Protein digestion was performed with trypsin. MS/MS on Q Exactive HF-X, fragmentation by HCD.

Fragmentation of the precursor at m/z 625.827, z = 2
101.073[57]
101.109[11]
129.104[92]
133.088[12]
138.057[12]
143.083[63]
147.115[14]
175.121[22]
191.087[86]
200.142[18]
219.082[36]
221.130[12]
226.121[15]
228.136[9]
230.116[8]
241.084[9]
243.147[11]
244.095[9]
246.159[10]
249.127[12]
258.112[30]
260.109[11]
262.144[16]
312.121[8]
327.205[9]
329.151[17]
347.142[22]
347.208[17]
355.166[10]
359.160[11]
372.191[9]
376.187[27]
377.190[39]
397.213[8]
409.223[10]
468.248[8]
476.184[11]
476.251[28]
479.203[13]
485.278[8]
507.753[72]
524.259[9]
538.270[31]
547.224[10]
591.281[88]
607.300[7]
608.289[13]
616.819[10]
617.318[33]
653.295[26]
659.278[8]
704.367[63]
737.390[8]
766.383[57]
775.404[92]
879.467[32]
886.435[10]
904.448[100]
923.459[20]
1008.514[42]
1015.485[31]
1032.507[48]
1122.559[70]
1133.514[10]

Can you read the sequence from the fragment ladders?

Precursor m/z 625.827, charge 2+, neutral mass 1249.639 Da.

y ladder as read from the C-terminus, with water plus a proton (19.018) as the base:
y1 175.121: +156.103 = R
y2 246.159: +71.038 = A
y3 409.223: +163.064 = Y
y4 538.270: +129.047 = E
y5 653.295: +115.025 = a mass that would fit D
y6 766.383: +113.088 = L/I
y7 879.467: +113.084 = L/I
y8 1008.514: +129.047 = E
y9 1122.559: +114.045 = N
Step from the last y ion to MH+: 128.09 = K

b ladder from the N-terminus, baseline proton = 1.007:
b2 243.147: +242.140 = a gap that fits E + L/I, or K + N (order open)
b3 372.191: +129.044 = E
b4 485.278: +113.087 = L/I

Together the steps give KNELL<115.025>EYAR, with each open stretch written as its mass. I and L are not distinguished.

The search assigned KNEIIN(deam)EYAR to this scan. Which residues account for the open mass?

N(deam) accounts for the 115.025 gap (calc. 115.027).
Whole peptide: calculated 1249.630 Da, measured 1249.639.

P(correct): 0.99
Annotated peaks: 175.121 [y(1)] | 246.159 [y(2)] | 409.223 [y(3)] | 538.270 [y(4)] | 653.295 [y(5)] | 766.383 [y(6)] | 879.467 [y(7)] | 1008.514 [y(8)] | 1122.559 [y(9)] | 243.147 [b(2)] | 372.191 [b(3)] | 485.278 [b(4)] | 226.121 [b(2)-NH3] | 355.166 [b(3)-NH3] | 468.248 [b(4)-NH3] | 101.109 [a(1)] | 616.819 [parent-H2O++] | 617.318 [parent-NH3++]